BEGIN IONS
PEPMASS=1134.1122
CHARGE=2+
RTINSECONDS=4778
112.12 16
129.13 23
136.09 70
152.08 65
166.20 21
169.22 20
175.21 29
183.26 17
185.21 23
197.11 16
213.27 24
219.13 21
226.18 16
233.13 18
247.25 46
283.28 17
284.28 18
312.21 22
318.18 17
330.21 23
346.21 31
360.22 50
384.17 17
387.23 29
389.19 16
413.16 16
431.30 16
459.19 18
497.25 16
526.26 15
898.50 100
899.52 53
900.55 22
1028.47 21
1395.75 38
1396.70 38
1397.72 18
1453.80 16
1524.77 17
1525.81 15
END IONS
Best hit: LVM[Oxidation]VANDLPALTDPLVSDVLR (prob. 90%)
Modifications: oxidation on M3 | Molecular formula: C100H171N25O32S | Share of listed intensity explained: 40% | Cleavages seen: 7 of 20 | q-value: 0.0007 | Protein: DNA polymerase III subunit psi (holD, P28632) | Protein's organism: Escherichia coli | Order not shown by the fragments: L1-V2, A5-L8, P9-D13, P14-D18, V19-L20
Ion assignments:
y1 175.21
a2 185.21
b2 213.27
b3 360.22
y3 387.23
a4 431.30
b4 459.19
y8 898.50
y8 isotope 899.52
y19^2+ 1028.47
y13 1395.75
y13 isotope 1396.70

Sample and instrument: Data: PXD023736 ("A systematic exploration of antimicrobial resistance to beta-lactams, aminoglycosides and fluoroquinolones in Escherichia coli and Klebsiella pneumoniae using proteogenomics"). Source species: Escherichia coli. Sample details: material: cell pellet; medium: Mueller-Hinton II broth; time: overnight culture. The peptides result from digestion with trypsin. Measured on Orbitrap Fusion Lumos (HCD). Fragments were measured at unit resolution, so match them within 0.5 m/z.